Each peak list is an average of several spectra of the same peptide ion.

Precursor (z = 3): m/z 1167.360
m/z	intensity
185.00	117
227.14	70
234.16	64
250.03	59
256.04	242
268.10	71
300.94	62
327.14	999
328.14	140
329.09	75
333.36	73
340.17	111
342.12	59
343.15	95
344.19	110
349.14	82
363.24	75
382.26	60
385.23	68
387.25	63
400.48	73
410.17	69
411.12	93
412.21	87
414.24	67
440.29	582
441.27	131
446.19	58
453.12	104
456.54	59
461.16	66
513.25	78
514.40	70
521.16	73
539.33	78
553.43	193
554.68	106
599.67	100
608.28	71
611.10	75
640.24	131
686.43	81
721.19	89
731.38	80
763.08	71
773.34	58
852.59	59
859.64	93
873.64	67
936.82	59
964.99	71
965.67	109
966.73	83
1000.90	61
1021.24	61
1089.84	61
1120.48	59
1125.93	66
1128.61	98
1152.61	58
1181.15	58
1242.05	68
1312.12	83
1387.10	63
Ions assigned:
mz,ion
234.16,y2
256.04,b6²⁺
333.36,y3
446.19,y4
608.28,b7
731.38,y6
859.64,y7
1021.24,b22²⁺
1128.61,y10
1312.12,b28-H2O²⁺
Leading candidate: AAAAILPELATQVLIPVAAAVGIAFAVVQWVLVSK
Match probability: 90%
Calculated monoisotopic mass: 3499.0582 Da | Share of listed intensity explained: 14% | Cleavages seen: 9 of 34

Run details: The origin of the sample is Zea mays. Fragmented using HCD. The fragment scans are low resolution (about ±0.5 m/z).